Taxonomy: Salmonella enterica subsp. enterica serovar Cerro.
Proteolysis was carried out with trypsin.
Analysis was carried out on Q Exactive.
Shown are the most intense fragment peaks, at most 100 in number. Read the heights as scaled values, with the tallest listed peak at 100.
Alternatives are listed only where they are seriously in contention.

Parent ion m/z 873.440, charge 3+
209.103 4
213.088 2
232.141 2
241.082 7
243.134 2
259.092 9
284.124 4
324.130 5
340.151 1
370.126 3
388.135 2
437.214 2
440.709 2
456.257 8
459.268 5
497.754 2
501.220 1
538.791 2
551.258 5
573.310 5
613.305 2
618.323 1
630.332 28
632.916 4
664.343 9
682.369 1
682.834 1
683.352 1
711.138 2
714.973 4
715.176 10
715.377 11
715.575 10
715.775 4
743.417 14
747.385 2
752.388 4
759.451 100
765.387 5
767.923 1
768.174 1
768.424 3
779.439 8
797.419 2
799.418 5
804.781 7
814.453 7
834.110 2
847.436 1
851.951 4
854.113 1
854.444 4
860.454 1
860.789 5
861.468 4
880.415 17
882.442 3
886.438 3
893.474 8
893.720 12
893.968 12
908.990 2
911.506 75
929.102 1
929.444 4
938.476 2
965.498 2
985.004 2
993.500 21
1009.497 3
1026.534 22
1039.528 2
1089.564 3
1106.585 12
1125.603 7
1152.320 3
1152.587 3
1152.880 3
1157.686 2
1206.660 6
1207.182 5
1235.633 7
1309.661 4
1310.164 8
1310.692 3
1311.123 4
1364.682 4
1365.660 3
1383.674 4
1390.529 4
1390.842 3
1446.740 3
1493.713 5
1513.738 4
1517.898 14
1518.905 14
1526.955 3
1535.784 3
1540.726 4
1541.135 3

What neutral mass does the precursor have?
M = (m/z − 1.00728) × 3 = 2617.298 Da.

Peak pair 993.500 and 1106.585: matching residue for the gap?
Gap: 113.085 | Match: leucine or isoleucine (L/I) | Residue mass: 113.084

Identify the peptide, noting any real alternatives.
AHDINLTDLLEEEVDPALGNGGLGR, secure, 99%

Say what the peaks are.
911.51 y10, 630.33 y7, 1026.53 y11, 993.50 b9, 880.42 b8, 743.42 y8, 1106.59 b10, 259.09 int. EE, 664.34 b6, 1310.16 prec 2+ 13C, 456.26 y10 2+, 241.08 int. EE-H2O, 1235.63 b11, 814.45 y9, 1125.60 y12, 324.13 b3, 573.31 y6, 551.26 b5, 1493.71 b13, 459.27 y5, 765.39 b7, 1309.66 prec 2+, 929.44 b17-H2O 2+, 209.10 b2, 284.12 int. DPA, 1364.68 b12, 1009.50 y11-NH3, 370.13 int. EEE-H2O, 1089.56 b10-NH3, 388.14 int. EEE, 232.14 y2, 243.13 int. LE, 747.39 b7-H2O, 437.21 b4, 797.42 y9-NH3, 213.09 int. DP, 440.71 b8 2+, 613.31 y7-NH3, 682.83 b12 2+, 618.32 b11 2+, 501.22 int. LEEE

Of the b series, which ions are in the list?
b2, b3, b4, b5, b6, b7, b8, b9, b10, b11, b12 and b13.

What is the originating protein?
Alpha-1,4 glucan phosphorylase (malP, A0A2T9Q9U3), residues 94 to 118; the same sequence is also encoded elsewhere (other genes: 4).

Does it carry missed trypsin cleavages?
None present.